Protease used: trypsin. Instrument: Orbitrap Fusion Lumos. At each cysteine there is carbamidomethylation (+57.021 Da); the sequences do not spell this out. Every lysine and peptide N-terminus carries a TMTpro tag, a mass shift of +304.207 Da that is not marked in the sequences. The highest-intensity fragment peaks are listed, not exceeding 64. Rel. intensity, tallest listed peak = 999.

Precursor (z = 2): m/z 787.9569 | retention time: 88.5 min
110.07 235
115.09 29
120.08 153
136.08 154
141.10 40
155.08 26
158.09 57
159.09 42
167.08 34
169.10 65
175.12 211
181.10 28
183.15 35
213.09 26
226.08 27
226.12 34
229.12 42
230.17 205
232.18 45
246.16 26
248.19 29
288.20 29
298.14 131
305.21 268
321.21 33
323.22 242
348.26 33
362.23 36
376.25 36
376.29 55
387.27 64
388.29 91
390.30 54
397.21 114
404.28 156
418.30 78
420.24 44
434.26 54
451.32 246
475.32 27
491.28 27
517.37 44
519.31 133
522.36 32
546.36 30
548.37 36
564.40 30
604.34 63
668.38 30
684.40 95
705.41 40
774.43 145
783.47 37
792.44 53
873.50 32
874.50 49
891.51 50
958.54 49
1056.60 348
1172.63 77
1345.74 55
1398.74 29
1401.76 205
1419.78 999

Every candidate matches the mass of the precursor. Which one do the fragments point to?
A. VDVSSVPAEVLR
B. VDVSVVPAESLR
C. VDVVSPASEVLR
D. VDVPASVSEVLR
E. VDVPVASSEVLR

A. For the b and y ions, the match counts are 11 for A, 6 for B, 6 for C, 7 for D and 6 for E.

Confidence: 0.99
Matched peaks:
175.12 y1
288.20 y2
387.27 y3
684.40 y6
783.47 y7
1056.60 y10
404.28 b1
519.31 b2
705.41 b4
792.44 b5
891.51 b6
158.09 y1-NH3
774.43 b5-H2O
873.50 b6-H2O
376.29 a1
298.14 int. PAE
397.21 int. VPAE
305.21 whole tag